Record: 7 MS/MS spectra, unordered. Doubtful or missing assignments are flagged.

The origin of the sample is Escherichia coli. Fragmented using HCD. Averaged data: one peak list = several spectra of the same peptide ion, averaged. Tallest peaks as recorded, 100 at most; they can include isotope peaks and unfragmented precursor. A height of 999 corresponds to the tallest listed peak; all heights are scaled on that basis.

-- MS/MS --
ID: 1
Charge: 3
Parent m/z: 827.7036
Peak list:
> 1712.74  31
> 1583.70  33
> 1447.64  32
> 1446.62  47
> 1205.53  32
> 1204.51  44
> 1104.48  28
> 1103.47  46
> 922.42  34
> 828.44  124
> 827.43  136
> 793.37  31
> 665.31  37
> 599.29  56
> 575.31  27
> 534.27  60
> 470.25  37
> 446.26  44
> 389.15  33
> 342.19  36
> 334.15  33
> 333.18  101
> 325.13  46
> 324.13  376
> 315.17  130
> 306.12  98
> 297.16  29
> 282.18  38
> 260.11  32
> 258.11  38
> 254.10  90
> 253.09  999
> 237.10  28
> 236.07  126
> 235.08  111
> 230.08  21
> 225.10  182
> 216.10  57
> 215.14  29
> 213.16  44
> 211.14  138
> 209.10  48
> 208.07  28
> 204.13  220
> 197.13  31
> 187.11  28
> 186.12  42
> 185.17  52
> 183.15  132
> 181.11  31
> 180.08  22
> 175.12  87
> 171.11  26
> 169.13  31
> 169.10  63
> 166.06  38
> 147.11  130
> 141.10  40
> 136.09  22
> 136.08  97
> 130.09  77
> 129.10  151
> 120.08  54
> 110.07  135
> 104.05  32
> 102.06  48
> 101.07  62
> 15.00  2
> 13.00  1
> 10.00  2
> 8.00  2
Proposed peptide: DHAPLMQEINQTGGYNDEIEGK with a sodium ion in place of a proton (+21.982 Da) (unlocalised) - 99%
Species: Escherichia coli
Matched peaks: 101.07 = imm. Q, 102.06 = imm. E, 104.05 = imm. M, 110.07 = imm. H, 129.10 = y1-H2O, 130.09 = y1-NH3, 136.08 = imm. Y, 141.10 = internal AP-CO, 147.11 = y1, 169.10 = internal AP, 181.11 = internal HA-CO, 183.15 = internal PL-CO, 186.12 = y2-H2O, 187.11 = y2-NH3, 204.13 = y2, 209.10 = internal HA, 211.14 = internal PL, 216.10 = internal TGG, 225.10 = a2, 235.08 = b2-H2O, 253.09 = b2, 254.10 = b2 isotope, 258.11 = internal QE, 260.11 = internal MQ, 282.18 = internal APL, 306.12 = b3-H2O, 315.17 = y3-H2O, 324.13 = b3, 325.13 = b3 isotope, 333.18 = y3, 342.19 = internal PLM, 389.15 = internal MQE, 446.26 = y4, 470.25 = internal PLMQ, 534.27 = b5, 575.31 = y5, 599.29 = internal PLMQE, 665.31 = b6, 793.37 = b7, 922.42 = b8, 1103.47 = y10, 1104.48 = y10 isotope, 1204.51 = y11, 1205.53 = y11 isotope, 1446.62 = y13, 1447.64 = y13 isotope

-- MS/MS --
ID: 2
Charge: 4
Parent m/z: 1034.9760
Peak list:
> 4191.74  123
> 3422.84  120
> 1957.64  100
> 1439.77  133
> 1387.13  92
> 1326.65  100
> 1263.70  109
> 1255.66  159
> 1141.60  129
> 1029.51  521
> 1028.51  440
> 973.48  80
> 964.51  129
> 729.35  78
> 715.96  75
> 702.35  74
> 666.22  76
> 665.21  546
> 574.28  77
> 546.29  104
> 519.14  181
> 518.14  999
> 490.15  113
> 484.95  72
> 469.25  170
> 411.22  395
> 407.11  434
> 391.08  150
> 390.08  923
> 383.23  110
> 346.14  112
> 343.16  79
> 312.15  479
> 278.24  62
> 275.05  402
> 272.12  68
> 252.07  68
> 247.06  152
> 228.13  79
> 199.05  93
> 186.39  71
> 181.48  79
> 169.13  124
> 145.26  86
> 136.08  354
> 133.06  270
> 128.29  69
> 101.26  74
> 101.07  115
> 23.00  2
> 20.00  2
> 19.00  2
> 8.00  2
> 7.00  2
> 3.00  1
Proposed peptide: C[Pyro-carbamidomethyl]MDQFPVDVYQGGAGTSVNMNTNEVLANIGLELM[Oxidation]GHQK - 90%
Modified residues: cyclised carbamidomethylation on C1 and oxidation on M34; Species: Escherichia coli
Matched peaks: 101.07 = imm. Q, 136.08 = imm. Y, 228.13 = internal NI, 247.06 = a2, 275.05 = b2, 312.15 = internal PVD, 343.16 = internal NEV, 390.08 = b3, 391.08 = b3 isotope, 411.22 = internal PVDV, 469.25 = y4, 490.15 = a4, 518.14 = b4, 519.14 = b4 isotope, 574.28 = internal PVDVY, 665.21 = b5, 666.22 = b5 isotope, 702.35 = internal PVDVYQ, 964.51 = y9-CH4SO, 1028.51 = y9, 1029.51 = y9 isotope, 1141.60 = y10, 1255.66 = y11, 1439.77 = y13

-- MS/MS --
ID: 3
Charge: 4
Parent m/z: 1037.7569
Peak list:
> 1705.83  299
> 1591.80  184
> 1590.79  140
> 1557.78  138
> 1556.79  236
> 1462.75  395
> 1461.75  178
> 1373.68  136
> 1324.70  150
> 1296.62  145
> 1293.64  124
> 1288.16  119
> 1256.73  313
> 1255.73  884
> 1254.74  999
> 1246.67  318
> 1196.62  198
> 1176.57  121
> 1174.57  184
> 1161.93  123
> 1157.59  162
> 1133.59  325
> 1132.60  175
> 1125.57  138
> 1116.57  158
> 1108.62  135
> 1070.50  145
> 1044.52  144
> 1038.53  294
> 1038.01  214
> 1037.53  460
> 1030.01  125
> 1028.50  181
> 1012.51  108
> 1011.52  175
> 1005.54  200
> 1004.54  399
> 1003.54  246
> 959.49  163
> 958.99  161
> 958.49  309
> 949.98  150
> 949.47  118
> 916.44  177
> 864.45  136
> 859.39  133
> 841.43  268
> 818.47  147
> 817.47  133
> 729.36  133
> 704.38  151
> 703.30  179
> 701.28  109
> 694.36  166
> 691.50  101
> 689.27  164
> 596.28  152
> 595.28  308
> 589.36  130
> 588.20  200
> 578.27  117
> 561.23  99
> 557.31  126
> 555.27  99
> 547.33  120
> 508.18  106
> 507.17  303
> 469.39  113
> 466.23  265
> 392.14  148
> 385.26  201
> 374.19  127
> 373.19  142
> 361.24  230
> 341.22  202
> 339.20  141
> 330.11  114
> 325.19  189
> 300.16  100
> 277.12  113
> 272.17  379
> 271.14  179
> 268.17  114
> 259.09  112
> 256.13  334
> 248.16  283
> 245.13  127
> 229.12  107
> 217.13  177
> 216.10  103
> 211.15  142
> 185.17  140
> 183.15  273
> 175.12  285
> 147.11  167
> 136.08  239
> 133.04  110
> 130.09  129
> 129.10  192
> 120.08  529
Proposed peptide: C[Pyro-carbamidomethyl]LVPFGLHHIWNVPFQM[Oxidation]QIGEYTNAAGQVFHGDIPR - 90%
Modified residues: cyclised carbamidomethylation on C1 and oxidation on M17; Species: Escherichia coli
Matched peaks: 120.08 = imm. F, 136.08 = imm. Y, 175.12 = y1, 272.17 = y2, 300.16 = internal IGE, 373.19 = internal PFQ, 385.26 = y3, 557.31 = y5, 694.36 = y6, 729.36 = b12++, 841.43 = y7, 916.44 = y17++, 1028.50 = y19-NH3++, 1044.52 = b9, 1125.57 = y10, 1157.59 = b10, 1174.57 = y21++, 1196.62 = y11, 1296.62 = y23++, 1556.79 = b13, 1557.78 = b13 isotope

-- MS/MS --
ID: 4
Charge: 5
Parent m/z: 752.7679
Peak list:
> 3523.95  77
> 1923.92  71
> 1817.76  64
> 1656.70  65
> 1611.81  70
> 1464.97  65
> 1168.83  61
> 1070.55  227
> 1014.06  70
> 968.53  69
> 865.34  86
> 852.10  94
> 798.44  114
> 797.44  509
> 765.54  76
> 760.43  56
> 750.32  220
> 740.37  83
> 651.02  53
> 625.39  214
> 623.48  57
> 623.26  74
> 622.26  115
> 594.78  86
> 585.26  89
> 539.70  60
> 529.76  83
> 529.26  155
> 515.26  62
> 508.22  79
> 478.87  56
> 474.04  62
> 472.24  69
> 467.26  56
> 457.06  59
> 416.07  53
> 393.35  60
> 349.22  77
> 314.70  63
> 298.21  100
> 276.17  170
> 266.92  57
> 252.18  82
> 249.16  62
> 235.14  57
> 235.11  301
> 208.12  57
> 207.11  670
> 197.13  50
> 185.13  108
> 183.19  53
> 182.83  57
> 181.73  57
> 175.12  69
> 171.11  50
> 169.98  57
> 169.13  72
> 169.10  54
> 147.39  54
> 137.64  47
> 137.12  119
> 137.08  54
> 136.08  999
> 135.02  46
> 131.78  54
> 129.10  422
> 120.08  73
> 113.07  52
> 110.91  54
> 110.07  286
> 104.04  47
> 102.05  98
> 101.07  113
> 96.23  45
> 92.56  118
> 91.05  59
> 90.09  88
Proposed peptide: AYVGVDPVKEPIPVRPTAHYTM[Oxidation]GGIETDQNCETR - 60% / something unlisted - 40%
Matched peaks: 101.07 = imm. Q, 102.05 = imm. E, 110.07 = imm. H, 136.08 = imm. Y, 137.08 = imm. Y isotope, 175.12 = y1, 207.11 = a2, 208.12 = a2 isotope, 235.11 = b2, 276.17 = y2, 508.22 = y4, 539.70 = y9-NH3++, 622.26 = y5, 623.26 = y5 isotope, 750.32 = y6, 865.34 = y7, 1014.06 = b19++

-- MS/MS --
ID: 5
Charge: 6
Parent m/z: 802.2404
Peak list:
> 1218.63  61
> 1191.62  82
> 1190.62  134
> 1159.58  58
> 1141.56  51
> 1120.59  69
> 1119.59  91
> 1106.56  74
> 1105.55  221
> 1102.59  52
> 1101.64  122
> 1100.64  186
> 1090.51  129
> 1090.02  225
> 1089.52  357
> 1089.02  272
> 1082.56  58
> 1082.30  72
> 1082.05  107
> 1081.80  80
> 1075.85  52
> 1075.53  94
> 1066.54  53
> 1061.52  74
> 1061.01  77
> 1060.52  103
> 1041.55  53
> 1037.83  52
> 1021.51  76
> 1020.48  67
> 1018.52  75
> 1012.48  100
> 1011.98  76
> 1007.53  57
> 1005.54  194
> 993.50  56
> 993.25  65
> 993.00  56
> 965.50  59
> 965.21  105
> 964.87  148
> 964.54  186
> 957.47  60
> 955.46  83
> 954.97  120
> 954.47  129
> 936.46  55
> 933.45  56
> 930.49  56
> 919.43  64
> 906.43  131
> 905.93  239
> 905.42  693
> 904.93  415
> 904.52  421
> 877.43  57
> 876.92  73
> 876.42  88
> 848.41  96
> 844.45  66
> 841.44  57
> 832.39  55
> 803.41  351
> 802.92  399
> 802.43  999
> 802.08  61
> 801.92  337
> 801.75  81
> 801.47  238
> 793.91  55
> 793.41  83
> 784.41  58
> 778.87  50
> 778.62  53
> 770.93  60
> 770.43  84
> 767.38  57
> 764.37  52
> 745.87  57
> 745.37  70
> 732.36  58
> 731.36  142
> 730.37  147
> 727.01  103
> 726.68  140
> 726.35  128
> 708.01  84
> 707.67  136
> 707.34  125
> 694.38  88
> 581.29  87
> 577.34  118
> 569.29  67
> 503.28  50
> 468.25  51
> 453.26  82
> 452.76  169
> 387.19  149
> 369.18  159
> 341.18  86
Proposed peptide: AVESVGGQLLITADHGNAEQM[Oxidation]RDPATGQAHTAHTNLPVPLIYVGDK - 60% / something unlisted - 40%
Matched peaks: 369.18 = b4-H2O, 387.19 = b4, 452.76 = y8++, 453.26 = y8++ isotope, 468.25 = b5-H2O, 581.29 = y5, 694.38 = y6, 841.44 = b9, 904.52 = y8, 964.54 = y18-H2O++, 1060.52 = b21-H2O++, 1061.01 = b21-H2O++ isotope, 1061.52 = b21-H2O++ 2nd isotope, 1100.64 = y10, 1101.64 = y10 isotope

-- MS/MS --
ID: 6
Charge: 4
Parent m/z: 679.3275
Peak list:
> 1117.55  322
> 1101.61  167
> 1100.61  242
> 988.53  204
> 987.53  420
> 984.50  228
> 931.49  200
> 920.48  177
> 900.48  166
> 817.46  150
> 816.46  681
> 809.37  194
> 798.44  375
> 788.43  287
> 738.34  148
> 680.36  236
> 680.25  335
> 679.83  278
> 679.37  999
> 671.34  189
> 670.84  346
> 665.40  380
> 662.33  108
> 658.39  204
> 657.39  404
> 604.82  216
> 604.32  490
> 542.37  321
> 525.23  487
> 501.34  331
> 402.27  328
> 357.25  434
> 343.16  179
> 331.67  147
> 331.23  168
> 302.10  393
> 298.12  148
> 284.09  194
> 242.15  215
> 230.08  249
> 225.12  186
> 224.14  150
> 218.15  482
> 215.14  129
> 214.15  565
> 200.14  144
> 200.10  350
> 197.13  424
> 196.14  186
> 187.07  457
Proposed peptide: AQAAHQMATC[Carbamidomethyl]AMN[Deamidated]NILAQMN[Deamidated]GKPLK - 50% / AQAAHQMATC[Carbamidomethyl]AMNN[Deamidated]ILAQMN[Deamidated]GKPLK - 35%
Species: Escherichia coli
Matched peaks, assuming the first: 200.10 = b2, 343.16 = internal N[Deamidated]NI, 357.25 = y3, 542.37 = y5, 657.39 = y6, 658.39 = y6 isotope, 738.34 = b7, 788.43 = y7, 809.37 = b8, 987.53 = y9, 988.53 = y9 isotope, 1100.61 = y10, 1101.61 = y10 isotope

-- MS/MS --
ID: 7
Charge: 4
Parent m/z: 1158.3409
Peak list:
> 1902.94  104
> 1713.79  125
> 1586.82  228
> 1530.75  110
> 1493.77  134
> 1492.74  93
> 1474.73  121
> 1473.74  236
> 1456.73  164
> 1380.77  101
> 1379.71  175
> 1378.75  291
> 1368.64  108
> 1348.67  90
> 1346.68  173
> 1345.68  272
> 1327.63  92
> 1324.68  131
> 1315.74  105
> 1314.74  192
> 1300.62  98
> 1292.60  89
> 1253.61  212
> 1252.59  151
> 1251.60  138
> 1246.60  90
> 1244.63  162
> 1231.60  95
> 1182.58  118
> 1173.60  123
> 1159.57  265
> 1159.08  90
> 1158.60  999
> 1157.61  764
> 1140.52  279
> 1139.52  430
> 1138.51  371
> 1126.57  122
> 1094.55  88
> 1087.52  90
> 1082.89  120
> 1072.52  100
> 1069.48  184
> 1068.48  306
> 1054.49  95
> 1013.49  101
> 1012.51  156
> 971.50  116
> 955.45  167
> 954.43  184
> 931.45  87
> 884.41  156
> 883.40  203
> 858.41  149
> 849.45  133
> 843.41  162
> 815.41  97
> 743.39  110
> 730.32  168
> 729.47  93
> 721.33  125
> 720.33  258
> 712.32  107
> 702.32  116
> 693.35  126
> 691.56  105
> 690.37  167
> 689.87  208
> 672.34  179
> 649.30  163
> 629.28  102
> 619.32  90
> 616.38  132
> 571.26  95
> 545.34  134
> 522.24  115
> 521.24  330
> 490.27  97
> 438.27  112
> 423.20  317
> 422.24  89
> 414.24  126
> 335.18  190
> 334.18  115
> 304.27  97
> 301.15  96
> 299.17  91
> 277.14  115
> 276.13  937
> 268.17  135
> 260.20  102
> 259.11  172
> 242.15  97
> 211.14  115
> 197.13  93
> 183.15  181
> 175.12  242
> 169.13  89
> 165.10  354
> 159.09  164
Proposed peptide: DGKLTVEDLTGGNFTITN[Deamidated]GGVFGSLMSTPIIN[Deamidated]PPQSAILGM[Oxidation]HAIK - 65% / DGKLTVEDLTGGN[Deamidated]FTITN[Deamidated]GGVFGSLMSTPIINPPQSAILGM[Oxidation]HAIK - 20% / something unlisted - 15%
Species: Escherichia coli
Matched peaks, assuming the first: 260.20 = y2, 299.17 = b6-NH3++, 301.15 = b3, 414.24 = b4, 672.34 = y6, 689.87 = y13++, 690.37 = y13++ isotope, 743.39 = b7, 858.41 = b8, 971.50 = b9, 1072.52 = b10, 1139.52 = b23-NH3++, 1182.58 = b24-H2O++, 1300.62 = b13, 1314.74 = y13-CH4SO, 1315.74 = y13-CH4SO isotope, 1348.67 = y26++, 1378.75 = y13, 1493.77 = y14, 1530.75 = b15-H2O